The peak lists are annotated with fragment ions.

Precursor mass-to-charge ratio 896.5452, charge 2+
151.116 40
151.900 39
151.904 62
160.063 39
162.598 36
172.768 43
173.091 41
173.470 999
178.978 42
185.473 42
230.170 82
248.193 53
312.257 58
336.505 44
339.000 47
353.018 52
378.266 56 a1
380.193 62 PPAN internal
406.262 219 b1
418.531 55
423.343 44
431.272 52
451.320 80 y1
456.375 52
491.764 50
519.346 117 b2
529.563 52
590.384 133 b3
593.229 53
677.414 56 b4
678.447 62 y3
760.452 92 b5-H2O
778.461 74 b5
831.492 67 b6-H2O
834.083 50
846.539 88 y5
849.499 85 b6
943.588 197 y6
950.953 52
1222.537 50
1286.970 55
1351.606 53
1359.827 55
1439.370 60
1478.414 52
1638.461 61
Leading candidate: [iTRAQ8plex]-TIASTAPPANIK[iTRAQ8plex]
Conf.: 99%
Modifications: an iTRAQ 8-plex tag on the N-terminus and an iTRAQ 8-plex tag on K12 | Chemical formula: C66[13C]14H138N20[15N]2O23 | Theoretical neutral mass: 1791.0716 Da | Precursor mass error: +2.4 ppm | Cleavages seen: 9 of 11 | Protein match: Protein PBP4 (PBP4, Q07362) | Position in protein: 80-91 | Species: Saccharomyces cerevisiae | Measured neutral mass: 1791.076 Da | Stretches of unproven order: P8-A9, N10-I11

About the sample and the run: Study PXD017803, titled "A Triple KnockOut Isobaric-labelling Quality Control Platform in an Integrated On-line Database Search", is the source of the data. Biological source: Saccharomyces cerevisiae. Enzymatic digestion was performed using trypsin. The peptide ions were fragmented by HCD.